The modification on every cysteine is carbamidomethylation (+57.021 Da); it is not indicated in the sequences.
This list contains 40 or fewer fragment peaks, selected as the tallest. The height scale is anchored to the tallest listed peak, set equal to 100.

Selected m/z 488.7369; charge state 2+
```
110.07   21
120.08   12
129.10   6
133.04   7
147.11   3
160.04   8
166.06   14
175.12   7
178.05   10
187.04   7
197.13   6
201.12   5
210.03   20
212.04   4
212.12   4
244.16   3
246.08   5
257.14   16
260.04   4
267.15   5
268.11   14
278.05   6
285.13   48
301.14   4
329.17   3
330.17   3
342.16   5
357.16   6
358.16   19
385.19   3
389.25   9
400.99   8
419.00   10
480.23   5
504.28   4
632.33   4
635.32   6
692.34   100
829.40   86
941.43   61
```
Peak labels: 175.12 y1 +R, 389.25 y3 +LT, 504.28 y4 +D, 635.32 y5 +M, 692.34 y6 +G, 829.40 y7 +H, 285.13 b2 +FH, 342.16 b3 +G, 257.14 a2, 110.07 imm H, 120.08 imm F
Call: FHGMDLTR (99%)
Mods: none
Bond coverage: 6 of 7
Protein: Small ribosomal subunit protein eS1 (RPS3A, P61247)
Taxon: Homo sapiens
Neutral mass: 975.459 Da
Cleavage: one end was not made by the enzyme
Stretches of unproven order: L6-T7

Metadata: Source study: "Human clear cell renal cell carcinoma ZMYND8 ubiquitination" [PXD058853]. This one is from Homo sapiens. Sample details: strain: HEK293T; material: cell lysate immunoprecipitate; genotype: overexpression of tagged ZMYND8, ubiquitin and SPOP. The digesting enzyme was trypsin. The peptides were measured on LTQ Orbitrap Elite. The peak lists were processed by MaxQuant, which moves fragments of known charge to their 1+ m/z.